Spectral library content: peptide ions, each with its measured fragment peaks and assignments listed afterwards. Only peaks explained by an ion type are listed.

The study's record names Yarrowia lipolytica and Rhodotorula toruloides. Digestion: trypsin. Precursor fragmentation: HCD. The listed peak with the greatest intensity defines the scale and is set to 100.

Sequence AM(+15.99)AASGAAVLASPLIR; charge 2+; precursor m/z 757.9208
175.119	15 [y1]
219.079	31 [b2]
226.119	9 [b3-64]
290.116	49 [b3]
361.154	24 [b4]
498.338	16 [y4]
585.371	34 [y5]
647.273	12 [b8]
656.408	56 [y6]
725.920	10 [precursor-64(2+)]
769.493	75 [y7]
868.563	50 [y8]
939.595	47 [y9]
1010.631	33 [y10]
1067.657	62 [y11]
1154.684	100 [y12]
1225.728	42 [y13]
1296.760	55 [y14]
Reliability: confident, 99%

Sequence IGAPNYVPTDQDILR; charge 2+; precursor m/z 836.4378
136.075	4 [imm Y]
171.113	2 [b2]
175.119	5 [y1]
184.107	2 [internal-PN-28]
212.102	10 [internal-PN]
375.166	18 [internal-PNY]
401.287	3 [y3]
436.220	3 [b5-17]
474.235	10 [internal-PNYV]
479.253	2 [y8(2+)]
571.289	3 [internal-PNYVP]
599.281	3 [b6-17]
616.313	5 [b6]
644.370	4 [y5]
698.344	4 [b7-17]
715.379	7 [b7]
715.867	16 [y12(2+)]
860.440	2 [y7]
957.499	100 [y8]
1056.568	18 [y9]
1219.629	11 [y10]
1333.658	5 [y11]
1430.723	5 [y12]
Reliability: confident, 99%

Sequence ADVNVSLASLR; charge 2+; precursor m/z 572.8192
159.075	4 [a2]
169.096	2 [internal-VS-18]
175.118	5 [y1]
183.112	2 [internal-SL-18]
186.122	4 [internal-VN-28]
187.070	10 [b2]
187.106	5 [internal-VS]
201.122	4 [internal-SL]
214.118	16 [internal-VN]
215.102	6 [internal-DV]
258.145	2 [a3]
268.128	2 [b3-18]
286.139	10 [b3]
288.203	2 [y2]
313.187	3 [internal-VNV]
329.145	4 [internal-DVN]
375.234	9 [y3]
382.168	2 [b4-18]
383.155	5 [b4-17]
400.182	14 [b4]
428.211	2 [internal-DVNV]
446.272	17 [y4]
471.258	5 [a5]
479.787	2 [y9(2+)]
482.226	5 [b5-17]
499.250	12 [b5]
559.355	17 [y5]
564.307	4 [precursor-17(2+)]
628.381	1 [y6-18]
646.388	100 [y6]
727.445	1 [y7-18]
745.456	28 [y7]
842.472	5 [y8-17]
859.495	49 [y8]
941.547	2 [y9-17]
Reliability: confident, 99%

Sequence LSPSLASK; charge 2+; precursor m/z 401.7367
129.101	16 [y1-18]
130.085	9 [y1-17]
147.112	17 [y1]
157.097	4 [internal-SP-28]
167.081	3 [internal-SP-18]
173.127	41 [a2]
185.091	7 [internal-SP]
201.122	28 [b2]
234.143	9 [y2]
280.165	5 [b3-18]
292.675	4 [y6-18(2+)]
298.175	7 [b3]
301.678	100 [y6(2+)]
305.181	12 [y3]
345.197	4 [y7(2+)]
369.212	10 [internal-PSLA]
418.266	13 [y4]
456.245	9 [internal-PSLAS]
505.297	31 [y5]
584.340	8 [y6-18]
602.350	85 [y6]
689.382	23 [y7]
Reliability: confident, 99%